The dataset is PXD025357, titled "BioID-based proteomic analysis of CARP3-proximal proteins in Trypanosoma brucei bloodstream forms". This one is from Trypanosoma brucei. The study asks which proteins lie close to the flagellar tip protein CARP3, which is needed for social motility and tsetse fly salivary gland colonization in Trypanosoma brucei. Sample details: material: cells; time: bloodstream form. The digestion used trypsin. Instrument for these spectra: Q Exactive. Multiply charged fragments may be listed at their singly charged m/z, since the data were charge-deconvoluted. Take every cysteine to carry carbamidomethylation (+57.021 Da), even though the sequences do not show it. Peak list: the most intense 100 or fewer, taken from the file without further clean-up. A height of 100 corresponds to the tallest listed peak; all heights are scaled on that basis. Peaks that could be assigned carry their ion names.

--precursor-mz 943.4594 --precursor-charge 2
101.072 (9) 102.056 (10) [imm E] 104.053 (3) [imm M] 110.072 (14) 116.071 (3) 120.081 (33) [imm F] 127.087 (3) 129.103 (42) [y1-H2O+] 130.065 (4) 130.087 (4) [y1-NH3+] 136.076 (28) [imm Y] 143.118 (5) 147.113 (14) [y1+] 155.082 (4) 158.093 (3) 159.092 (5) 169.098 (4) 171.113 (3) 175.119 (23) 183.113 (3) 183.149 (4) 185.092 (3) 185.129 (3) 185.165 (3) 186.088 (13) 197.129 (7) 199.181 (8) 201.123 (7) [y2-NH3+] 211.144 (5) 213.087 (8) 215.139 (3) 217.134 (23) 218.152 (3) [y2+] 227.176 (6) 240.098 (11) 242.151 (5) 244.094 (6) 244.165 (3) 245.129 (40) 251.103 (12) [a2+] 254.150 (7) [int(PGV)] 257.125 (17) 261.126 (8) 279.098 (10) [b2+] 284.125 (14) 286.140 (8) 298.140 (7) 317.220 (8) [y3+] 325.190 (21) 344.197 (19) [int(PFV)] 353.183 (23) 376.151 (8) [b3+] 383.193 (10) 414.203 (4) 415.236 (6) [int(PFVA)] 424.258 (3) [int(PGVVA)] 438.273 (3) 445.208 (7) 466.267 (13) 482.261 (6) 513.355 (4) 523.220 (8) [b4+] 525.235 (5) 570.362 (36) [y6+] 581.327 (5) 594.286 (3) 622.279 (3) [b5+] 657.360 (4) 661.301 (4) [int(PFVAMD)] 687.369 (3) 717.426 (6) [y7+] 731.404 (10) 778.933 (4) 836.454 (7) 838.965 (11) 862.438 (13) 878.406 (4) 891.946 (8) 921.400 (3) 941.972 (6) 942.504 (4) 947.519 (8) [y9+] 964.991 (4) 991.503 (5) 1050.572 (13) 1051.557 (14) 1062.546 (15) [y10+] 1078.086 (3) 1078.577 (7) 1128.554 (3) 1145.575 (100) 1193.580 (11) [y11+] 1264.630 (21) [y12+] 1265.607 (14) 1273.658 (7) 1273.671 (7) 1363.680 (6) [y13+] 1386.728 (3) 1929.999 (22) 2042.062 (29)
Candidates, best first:
#1 DYPFVAMDTEFPGVVAK | 0.99
PTMs: none
Cleavages seen: 12 of 16
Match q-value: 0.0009
Protein match: poly(A)-specific ribonuclease (Tb06.3D8.300, Q583U3)
Protein's organism: Trypanosoma brucei
Measured neutral mass: 1884.904 Da
Residues the ladder does not order: D1-Y2, T9-E10, P12-V14